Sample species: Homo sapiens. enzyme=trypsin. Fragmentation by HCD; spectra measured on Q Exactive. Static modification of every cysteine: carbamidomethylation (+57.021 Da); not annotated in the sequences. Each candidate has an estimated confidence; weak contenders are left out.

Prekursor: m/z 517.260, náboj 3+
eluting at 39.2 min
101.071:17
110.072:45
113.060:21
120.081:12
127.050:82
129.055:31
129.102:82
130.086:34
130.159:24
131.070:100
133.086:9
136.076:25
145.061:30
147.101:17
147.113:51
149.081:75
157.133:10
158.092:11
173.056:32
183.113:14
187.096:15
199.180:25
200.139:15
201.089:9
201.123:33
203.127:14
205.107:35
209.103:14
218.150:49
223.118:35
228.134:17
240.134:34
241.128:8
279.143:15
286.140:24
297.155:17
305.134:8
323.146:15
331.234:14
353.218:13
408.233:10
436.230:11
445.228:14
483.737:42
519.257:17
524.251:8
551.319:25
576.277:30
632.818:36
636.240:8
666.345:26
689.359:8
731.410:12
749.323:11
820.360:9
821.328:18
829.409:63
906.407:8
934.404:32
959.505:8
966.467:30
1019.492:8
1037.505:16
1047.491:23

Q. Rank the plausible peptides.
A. GDLLNAHYDGYLAK
ID confidence: very strong

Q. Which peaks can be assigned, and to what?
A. immonium H = 110.072; y1-H2O = 129.102; y1-NH3 = 130.086; immonium Y = 136.076; a2 = 145.061; y1 = 147.113; b2 = 173.056; y2-H2O = 200.139; y2-NH3 = 201.123; y2 = 218.150; b3 = 286.140; int. NAH = 323.146; y3 = 331.234; int. LNAH = 436.230; y8^2 = 483.737; y9^2 = 519.257; y5 = 551.319; y10^2 = 576.277; y11^2 = 632.818; y6 = 666.345; y12^2 = 689.359; y7 = 829.409; y8 = 966.467; y9-H2O = 1019.492; y9 = 1037.505